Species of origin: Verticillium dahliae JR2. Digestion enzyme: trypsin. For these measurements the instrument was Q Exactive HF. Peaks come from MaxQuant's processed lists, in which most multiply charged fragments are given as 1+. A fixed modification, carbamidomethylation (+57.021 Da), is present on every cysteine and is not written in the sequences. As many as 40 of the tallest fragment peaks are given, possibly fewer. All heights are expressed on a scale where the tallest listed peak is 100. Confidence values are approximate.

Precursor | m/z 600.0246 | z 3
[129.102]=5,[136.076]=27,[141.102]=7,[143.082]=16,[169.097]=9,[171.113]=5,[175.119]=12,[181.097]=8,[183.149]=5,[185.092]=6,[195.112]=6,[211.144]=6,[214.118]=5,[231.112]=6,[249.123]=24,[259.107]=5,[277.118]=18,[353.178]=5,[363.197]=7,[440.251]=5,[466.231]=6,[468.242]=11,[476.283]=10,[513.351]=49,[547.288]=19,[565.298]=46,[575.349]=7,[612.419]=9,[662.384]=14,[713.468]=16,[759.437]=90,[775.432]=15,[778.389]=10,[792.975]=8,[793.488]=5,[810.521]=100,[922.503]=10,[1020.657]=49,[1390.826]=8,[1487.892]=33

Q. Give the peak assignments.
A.
* 141.10 = internal-AP-CO
* 143.08 = b2
* 169.10 = internal-AP
* 175.12 = y1
* 183.15 = internal-PL-CO
* 185.09 = internal-PS
* 195.11 = internal-PP
* 211.14 = internal-PL
* 214.12 = b3
* 466.23 = internal-PPPSS
* 468.24 = internal-PPSSV
* 513.35 = y4
* 565.30 = internal-PPPSSV
* 612.42 = y5
* 713.47 = y6
* 792.98 = y15²⁺
* 793.49 = y7-NH3
* 810.52 = y7
* 1020.66 = y9
* 1390.83 = y13
* 1487.89 = y14

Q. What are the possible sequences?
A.
1. AAAPPPSSVPLPTVPLKR [99%]